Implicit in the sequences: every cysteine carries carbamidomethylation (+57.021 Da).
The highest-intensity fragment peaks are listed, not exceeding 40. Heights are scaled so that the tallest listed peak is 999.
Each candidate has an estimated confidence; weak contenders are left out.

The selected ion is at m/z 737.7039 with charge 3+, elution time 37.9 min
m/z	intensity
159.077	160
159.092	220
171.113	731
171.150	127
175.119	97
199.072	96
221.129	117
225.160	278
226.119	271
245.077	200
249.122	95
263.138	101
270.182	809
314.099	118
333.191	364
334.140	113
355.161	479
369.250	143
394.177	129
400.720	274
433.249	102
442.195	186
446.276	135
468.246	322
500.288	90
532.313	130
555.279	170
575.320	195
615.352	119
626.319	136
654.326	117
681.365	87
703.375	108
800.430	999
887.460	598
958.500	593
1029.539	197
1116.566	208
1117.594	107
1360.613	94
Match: VAVVYTFADESAASPQEIWK - 0.99
Error: +0.1 ppm
Share of listed intensity explained: 83%
Bond coverage: 13 of 19
Protein: Major sperm protein (M513_10779, A0A085MYI8)
Location: 86-105
Measured neutral mass: 2210.090 Da
Order taken from the database: V1-A2, T6-E10, W19-K20
Fragment assignments:
159.077	160	internal SA
159.092	220	immonium W
171.113	731	b_2
171.150	127	?
175.119	97	?
199.072	96	?
221.129	117	internal TF-28
225.160	278	?
226.119	271	internal PQ
245.077	200	internal DE
249.122	95	internal TF
263.138	101	internal VY
270.182	809	b_3
314.099	118	?
333.191	364	y_2
334.140	113	internal FAD
355.161	479	internal PQE
369.250	143	b_4
394.177	129	?
400.720	274	y_6^2
433.249	102	?
442.195	186	internal SPQE
446.276	135	y_3
468.246	322	internal PQEI
500.288	90	?
532.313	130	b_5
555.279	170	?
575.320	195	y_4
615.352	119	b_6-18
626.319	136	?
654.326	117	internal PQEIW
681.365	87	?
703.375	108	y_5
800.430	999	y_6
887.460	598	y_7
958.500	593	y_8
1029.539	197	y_9
1116.566	208	y_10
1117.594	107	?
1360.613	94	?

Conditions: Species: Trichuris suis. The study characterises N-glycans of the porcine whipworm Trichuris suis and tests their recognition by lectins, C-reactive protein and infected pig sera using a natural glycan microarray. The deposited LC-MS/MS run is a proteomic identification of a selected SDS-PAGE gel band from worm material. Digest: trypsin. The spectra were recorded on Q Exactive.